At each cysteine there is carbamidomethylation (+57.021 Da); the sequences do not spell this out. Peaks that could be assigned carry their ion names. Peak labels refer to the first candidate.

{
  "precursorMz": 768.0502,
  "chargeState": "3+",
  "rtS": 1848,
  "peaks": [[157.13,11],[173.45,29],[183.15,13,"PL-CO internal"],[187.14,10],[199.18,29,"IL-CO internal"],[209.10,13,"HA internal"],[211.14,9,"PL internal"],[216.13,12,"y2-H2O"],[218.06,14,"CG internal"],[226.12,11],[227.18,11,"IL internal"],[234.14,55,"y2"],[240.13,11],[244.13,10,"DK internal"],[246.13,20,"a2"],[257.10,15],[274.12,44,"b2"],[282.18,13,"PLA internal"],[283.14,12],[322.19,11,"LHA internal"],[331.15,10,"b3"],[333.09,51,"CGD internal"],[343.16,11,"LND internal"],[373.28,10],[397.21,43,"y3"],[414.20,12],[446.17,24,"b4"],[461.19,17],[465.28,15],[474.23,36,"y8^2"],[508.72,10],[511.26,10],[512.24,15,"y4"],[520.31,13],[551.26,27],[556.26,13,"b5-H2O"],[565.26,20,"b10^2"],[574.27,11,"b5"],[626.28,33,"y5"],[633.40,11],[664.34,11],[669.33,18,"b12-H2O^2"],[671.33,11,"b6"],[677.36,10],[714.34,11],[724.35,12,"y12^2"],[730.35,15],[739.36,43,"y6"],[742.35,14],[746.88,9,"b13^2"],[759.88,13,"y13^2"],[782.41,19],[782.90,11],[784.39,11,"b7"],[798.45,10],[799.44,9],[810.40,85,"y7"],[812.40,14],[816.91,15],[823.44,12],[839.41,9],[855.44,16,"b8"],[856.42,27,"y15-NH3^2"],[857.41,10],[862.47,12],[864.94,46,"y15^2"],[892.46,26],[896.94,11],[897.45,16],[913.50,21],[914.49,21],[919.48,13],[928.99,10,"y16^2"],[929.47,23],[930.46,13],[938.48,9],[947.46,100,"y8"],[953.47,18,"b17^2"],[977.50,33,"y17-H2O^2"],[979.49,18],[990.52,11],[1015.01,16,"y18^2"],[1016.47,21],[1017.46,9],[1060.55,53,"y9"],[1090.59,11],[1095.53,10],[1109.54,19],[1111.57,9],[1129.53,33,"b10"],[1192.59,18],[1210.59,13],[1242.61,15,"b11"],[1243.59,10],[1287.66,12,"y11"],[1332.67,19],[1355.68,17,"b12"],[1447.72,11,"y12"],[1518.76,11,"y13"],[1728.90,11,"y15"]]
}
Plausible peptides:
* ICGDKPLACNILHALNDYSK, 0.50
* ICGDKPLACNILHAINDYSK, 0.50
Mass alone cannot separate the I and L versions.
Observed mass: 2301.129 Da

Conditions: The sample comes from Fusobacterium nucleatum subsp. nucleatum ATCC 23726. Experimental condition: strain: ATCC 23726. Protease used: trypsin. Spectra were acquired by HCD fragmentation; the instrument was Orbitrap Fusion.